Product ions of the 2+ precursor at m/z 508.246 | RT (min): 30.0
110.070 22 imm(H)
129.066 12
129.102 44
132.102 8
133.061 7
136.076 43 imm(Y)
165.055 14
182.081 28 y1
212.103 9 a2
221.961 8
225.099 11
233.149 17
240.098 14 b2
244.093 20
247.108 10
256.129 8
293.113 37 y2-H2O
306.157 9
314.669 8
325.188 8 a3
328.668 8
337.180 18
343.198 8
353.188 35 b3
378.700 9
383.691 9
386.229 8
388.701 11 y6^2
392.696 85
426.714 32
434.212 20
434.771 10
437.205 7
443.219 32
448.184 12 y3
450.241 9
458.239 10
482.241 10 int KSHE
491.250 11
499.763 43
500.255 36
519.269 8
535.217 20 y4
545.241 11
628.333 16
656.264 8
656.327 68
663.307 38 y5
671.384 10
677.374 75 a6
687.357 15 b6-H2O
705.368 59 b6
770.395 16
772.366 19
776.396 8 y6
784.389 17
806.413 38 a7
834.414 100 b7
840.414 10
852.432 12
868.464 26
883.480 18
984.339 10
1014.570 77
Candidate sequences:
- [Gln->pyro-Glu]-QQIKSHEY: 0.99
Matched intensity: 40% | Organism: Homo sapiens | Order not shown by the fragments: Q1-Q2

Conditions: Origin (species): Homo sapiens. Conditions of this sample: material: primary tumor tissue (colon); clinical group: colorectal adenocarcinoma; extract: HLA class I peptides (W6/32 immunoprecipitation). The peptides under study were measured in the absence of a protease digestion step. The instrument in this experiment was Orbitrap Ascend.